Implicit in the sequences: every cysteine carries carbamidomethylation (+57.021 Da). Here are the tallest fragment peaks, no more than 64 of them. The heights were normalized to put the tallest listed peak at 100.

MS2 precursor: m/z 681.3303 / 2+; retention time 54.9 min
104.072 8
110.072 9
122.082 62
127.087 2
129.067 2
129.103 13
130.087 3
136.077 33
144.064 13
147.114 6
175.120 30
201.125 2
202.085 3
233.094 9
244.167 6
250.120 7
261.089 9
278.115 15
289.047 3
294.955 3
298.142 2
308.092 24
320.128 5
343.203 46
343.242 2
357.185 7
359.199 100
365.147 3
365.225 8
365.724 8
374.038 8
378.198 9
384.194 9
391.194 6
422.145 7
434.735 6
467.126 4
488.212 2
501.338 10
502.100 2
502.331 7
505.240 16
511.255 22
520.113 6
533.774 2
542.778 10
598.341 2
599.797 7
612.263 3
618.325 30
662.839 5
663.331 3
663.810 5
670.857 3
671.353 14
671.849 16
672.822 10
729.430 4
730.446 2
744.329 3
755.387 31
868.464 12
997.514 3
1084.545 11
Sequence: YNSELHLNTDR
Match confidence: 99%
Modified residues: none | Calculated monoisotopic mass: 1360.6371 Da | Precursor error: +6.5 ppm | Explained intensity: 36% | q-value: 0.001 | Peptide ends: one end was not made by the enzyme
Peak assignments: 110.072 immonium H; 136.077 immonium Y; 175.120 y1; 250.120 a2; 261.089 b2-17; 278.115 b2; 365.147 b3; 378.198 y6^2+; 391.194 y3; 434.735 y7^2+; 488.212 y4-17; 505.240 y4; 533.774 y9-18^2+; 542.778 y9^2+; 599.797 y10^2+; 618.325 y5; 672.822 precursor-17^2+; 744.329 b6; 755.387 y6; 868.464 y7; 997.514 y8; 1084.545 y9

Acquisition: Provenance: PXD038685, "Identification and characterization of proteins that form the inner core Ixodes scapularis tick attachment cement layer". Organisms in this study: Ixodes scapularis and Oryctolagus cuniculus. Protein cleavage by trypsin. Mass spectrometer used: Q Exactive HF.